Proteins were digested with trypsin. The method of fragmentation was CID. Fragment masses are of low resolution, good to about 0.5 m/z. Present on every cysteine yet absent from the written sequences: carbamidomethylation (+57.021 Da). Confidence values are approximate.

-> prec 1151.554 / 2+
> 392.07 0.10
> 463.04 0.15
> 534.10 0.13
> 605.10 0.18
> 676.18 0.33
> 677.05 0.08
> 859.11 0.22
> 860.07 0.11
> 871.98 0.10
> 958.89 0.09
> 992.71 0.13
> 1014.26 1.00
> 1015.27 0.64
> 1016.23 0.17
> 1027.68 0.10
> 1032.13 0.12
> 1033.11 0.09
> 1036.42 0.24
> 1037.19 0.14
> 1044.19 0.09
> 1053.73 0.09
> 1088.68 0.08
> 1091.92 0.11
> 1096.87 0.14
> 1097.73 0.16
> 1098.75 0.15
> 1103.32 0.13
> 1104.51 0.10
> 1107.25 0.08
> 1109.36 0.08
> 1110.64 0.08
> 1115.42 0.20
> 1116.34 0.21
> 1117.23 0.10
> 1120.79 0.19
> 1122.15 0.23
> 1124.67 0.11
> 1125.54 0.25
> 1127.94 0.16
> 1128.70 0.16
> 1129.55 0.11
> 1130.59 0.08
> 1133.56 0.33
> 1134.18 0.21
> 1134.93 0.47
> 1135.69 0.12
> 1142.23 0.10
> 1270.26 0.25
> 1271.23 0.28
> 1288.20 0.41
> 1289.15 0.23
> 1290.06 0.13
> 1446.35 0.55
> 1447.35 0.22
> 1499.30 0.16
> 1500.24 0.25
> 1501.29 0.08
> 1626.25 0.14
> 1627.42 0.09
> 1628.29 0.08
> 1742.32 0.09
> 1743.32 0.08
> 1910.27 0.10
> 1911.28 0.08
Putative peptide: MVSIEGGEGGDQQPQIAAAATSGK
Posterior probability: 99%
Modified residues: none; Elemental formula: C94H156N28O37S; Matched intensity: 40%; Bond coverage: 11 of 23; Measured neutral mass: 2301.093 Da
Assigned peaks:
1014.26,y_11+
1015.27,y_11+ iso1
1288.20,b_13+
676.18,y_8+
1271.23,b_13-NH3+
1270.26,b_13-H2O+ or y_13+
1036.42,y_22++
1289.15,b_13+ iso1
605.10,y_7+
1499.30,y_16+
463.04,y_5+
534.10,y_6+
992.71,y_21++
1032.13,b_11+
392.07,y_4+
871.98,y_19++
1033.11,b_11+ iso1
677.05,y_8+ iso1